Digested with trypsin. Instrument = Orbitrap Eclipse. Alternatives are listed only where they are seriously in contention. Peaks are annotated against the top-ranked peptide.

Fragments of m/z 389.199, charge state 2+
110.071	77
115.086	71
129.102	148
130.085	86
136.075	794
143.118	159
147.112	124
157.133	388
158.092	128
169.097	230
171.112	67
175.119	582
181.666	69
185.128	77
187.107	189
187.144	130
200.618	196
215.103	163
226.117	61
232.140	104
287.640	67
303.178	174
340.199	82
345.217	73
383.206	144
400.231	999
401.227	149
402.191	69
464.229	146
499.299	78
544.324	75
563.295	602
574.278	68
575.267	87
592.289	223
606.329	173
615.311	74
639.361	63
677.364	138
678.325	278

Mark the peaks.
| m/z | ion |
|---|---|
| 175.119 | y1 |
| 232.140 | y2 |
| 303.178 | y3 |
| 400.231 | y4 |
| 200.618 | y4²⁺ |
| 563.295 | y5 |
| 678.325 | y6 |
| 215.103 | b2 |
| 158.092 | y1-NH3 |
| 383.206 | y4-NH3 |
| 187.107 | a2 |
| 169.097 | internal PA |
| 226.117 | internal PAG |
| 136.075 | Y immonium |

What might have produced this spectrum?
{"VDYPAGR": "secure"}

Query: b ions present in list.
b2.